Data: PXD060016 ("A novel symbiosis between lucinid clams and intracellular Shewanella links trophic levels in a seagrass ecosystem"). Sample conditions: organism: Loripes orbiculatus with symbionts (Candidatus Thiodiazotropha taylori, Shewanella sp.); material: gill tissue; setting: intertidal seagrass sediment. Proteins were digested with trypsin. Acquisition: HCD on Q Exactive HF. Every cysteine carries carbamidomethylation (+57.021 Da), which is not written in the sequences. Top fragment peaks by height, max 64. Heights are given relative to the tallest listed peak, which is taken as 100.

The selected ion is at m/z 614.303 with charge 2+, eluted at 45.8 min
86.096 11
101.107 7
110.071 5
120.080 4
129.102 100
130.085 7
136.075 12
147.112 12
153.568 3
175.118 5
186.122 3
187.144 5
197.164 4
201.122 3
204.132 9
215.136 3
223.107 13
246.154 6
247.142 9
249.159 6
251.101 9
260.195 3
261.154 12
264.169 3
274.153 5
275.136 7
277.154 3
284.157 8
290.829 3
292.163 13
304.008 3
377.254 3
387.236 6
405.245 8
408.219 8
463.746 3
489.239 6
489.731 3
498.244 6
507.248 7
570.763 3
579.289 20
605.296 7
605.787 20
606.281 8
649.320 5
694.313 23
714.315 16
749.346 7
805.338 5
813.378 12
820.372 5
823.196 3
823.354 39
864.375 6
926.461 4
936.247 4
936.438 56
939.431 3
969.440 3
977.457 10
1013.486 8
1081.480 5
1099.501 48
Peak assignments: y(1)+ +K 147.112; y(2)+ +G 204.132; y(3)+ +G 261.154; y(4)+ +F 408.219; y(6)+ +GN 579.289; y(7)+ +D 694.313; y(8)+ +E 823.354; y(9)+ +I 936.438; y(10)+ +Y 1099.501; b(2)+ +KY 292.163; b(3)+ +I 405.245; b(5)+ +ED 649.320; b(7)+ +GN 820.372; b(10)+ +FGG 1081.480; y(1)-H2O+ 129.102; y(1)-NH3+ 130.085; y(2)-H2O+ 186.122; y(8)-H2O+ 805.338; b(2)-H2O+ 274.153; b(2)-NH3+ 275.136; b(3)-H2O+ 387.236; a(1)+ 101.107; a(2)+ 264.169; a(3)+ 377.254; p-H2O++ 605.296; p-NH3++ 605.787; YI-CO internal 249.159; YI internal 277.154; imm L/I 86.096; imm F 120.080; imm Y 136.075
Rank 1: KYIEDGNFGGK [0.99]
Mods: none | Elemental formula: C55H82N14O18 | Theoretical neutral mass: 1226.5932 Da | Share of listed intensity explained: 71% | Backbone bonds with an ion: 9 of 10 | Neutral mass: 1226.591 Da | Order taken from the database: G6-N7